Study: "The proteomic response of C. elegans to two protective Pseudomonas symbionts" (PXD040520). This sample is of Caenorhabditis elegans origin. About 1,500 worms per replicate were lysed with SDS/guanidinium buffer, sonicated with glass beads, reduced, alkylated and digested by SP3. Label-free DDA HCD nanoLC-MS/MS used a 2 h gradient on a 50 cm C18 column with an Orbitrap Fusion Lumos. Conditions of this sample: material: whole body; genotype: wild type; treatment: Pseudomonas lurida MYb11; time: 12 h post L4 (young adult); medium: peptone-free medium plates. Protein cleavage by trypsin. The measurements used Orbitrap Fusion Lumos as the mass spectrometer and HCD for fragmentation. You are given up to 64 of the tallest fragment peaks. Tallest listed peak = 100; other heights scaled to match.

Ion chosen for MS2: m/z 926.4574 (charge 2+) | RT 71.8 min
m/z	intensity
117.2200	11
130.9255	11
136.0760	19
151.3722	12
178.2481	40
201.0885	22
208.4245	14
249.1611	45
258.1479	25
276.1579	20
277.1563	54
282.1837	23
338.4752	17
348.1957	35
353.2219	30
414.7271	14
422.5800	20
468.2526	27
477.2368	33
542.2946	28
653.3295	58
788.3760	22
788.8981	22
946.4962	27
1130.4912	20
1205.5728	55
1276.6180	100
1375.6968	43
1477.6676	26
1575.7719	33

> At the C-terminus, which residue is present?
Lysine, i.e. K.

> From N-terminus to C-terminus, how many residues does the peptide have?
17 residues long.

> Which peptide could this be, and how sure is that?
YLAEVASGDDRNSVVEK (0.99)

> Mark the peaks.
276.16 y2, 946.50 y8, 1205.57 y11, 1276.62 y12, 1375.70 y13, 1575.77 y15, 788.38 y15(2+), 277.16 b2, 348.20 b3, 477.24 b4, 1477.67 b14, 788.90 b15(2+), 258.15 y2-18, 249.16 a2, 201.09 int AE, 136.08 immonium Y

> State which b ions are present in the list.
b2, b3, b4, b14 and b15.

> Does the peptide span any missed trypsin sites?
The number of missed sites is 1: after R11.